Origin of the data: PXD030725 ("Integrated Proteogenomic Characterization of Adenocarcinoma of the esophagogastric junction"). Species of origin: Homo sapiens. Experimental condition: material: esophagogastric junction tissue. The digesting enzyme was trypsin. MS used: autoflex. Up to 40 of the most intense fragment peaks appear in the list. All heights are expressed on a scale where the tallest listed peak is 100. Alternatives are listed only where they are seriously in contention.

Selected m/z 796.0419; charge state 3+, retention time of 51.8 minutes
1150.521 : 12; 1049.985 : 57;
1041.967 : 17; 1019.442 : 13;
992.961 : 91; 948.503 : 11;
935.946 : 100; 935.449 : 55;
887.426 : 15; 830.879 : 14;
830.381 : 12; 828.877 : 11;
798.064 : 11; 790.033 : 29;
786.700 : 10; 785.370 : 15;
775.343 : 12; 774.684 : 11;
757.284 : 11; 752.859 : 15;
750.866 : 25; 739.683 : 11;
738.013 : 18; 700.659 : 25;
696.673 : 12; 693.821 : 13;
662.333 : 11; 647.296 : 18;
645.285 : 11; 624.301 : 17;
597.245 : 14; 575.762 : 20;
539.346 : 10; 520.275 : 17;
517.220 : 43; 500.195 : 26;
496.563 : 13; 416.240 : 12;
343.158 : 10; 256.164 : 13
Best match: SSLNDPLC[Carbamidomethyl]LVHPSSETC[Carbamidomethyl]NSIR, 90%
Modifications: carbamidomethylation on C8 and carbamidomethylation on C17
Elemental formula: C97H160N30O36S2
Monoisotopic mass: 2385.1053 Da
Error: -0.6 ppm
Share of listed intensity explained: 58%
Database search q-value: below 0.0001
Protein match: Prominin-1 (PROM1, O43490)
Protein positions: 300-320
Taxon: Homo sapiens
Measured neutral mass: 2385.104 Da
Marked peaks: internal LND (343.158) | b5-NH3 (500.195) | b5 (517.220) | y10(2+) (575.762) | b6-NH3 (597.245) | y12(2+) (693.821) | parent-H2O(3+) (790.033) | y14(2+) (830.381) | y14(2+) isotope (830.879) | y16(2+) (935.449) | y16(2+) isotope (935.946) | y17(2+) (992.961) | y18(2+) (1049.985) | y10 (1150.521)